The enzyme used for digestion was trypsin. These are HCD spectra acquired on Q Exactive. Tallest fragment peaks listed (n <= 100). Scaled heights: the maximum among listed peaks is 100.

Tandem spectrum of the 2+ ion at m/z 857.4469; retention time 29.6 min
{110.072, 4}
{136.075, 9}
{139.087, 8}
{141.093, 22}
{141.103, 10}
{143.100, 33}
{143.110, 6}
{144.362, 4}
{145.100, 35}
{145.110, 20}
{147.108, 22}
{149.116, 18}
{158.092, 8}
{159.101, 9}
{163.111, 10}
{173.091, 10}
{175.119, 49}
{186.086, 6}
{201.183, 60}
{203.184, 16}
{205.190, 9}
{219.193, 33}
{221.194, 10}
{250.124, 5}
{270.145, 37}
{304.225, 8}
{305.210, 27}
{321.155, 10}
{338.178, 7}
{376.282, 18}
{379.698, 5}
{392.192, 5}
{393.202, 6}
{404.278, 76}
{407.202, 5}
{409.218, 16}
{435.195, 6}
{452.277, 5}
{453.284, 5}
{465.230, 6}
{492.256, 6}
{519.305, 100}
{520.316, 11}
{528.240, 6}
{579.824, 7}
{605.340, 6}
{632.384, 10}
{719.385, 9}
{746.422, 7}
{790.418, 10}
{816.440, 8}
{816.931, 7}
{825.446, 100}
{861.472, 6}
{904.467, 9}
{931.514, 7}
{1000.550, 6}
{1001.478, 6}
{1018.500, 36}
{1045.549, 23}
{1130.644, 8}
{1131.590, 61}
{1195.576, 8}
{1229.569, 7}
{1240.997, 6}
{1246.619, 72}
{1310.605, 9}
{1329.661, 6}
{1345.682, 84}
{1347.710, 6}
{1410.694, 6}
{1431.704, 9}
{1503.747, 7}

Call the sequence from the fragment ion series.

Precursor m/z 857.4469, charge 2+, neutral mass 1712.879 Da.

y ions, from the C-terminus, starting at water plus a proton (19.018):
y1 175.119: +156.101 = R
y2 338.178: +163.059 = Y
y3 409.218: +71.040 = A
y? 1195.576: +786.358 = a gap, not read here
y? 1310.605: +115.029 = D
Taking the last y ion from MH+ leaves 403.28 = V with the terminal +304.21

b-ion ladder, read starting at the N-terminus, from a single proton (1.007):
b1 404.278: +403.271 = V with the terminal +304.21
b2 519.305: +115.027 = D
b3 632.384: +113.079 = L/I
b4 746.422: +114.038 = N
b6 931.514: +185.092 = a gap that may be A + N, or G + Q (this step gives no order)
b7 1045.549: +114.035 = N

Joining the ladders at b 1045.549 and y 409.218: 260.13 = a gap that may be L/I + M(+15.99), or P + Y (this step gives no order)

These steps get as far as (+304.21)-VDLN{185.092}N{260.13}AYR, leaving the gaps open. L = Leu or Ile.

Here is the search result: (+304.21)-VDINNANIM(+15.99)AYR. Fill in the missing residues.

NA accounts for the 185.092 gap (calc. 185.080).
IM(+15.99) accounts for the 260.13 gap (calc. 260.119).
The whole peptide comes to 1712.882 Da, against 1712.879 measured.

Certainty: 99%
Matched peaks: 175.12 [y1+], 338.18 [y2+], 409.22 [y3+], 392.19 [y6++], 1195.58 [y10+], 1310.61 [y11+], 404.28 [b1+], 519.31 [b2+], 632.38 [b3+], 746.42 [b4+], 931.51 [b6+], 1045.55 [b7+], 158.09 [y1-NH3+], 321.16 [y2-NH3+], 492.26 [y4-CH4SO+], 790.42 [y7-CH4SO+], 1018.50 [y9-CH4SO+], 376.28 [a1+], 825.45 [prec-CH4SO++], 136.08 [imm. Y], 305.21 [cleaved tag]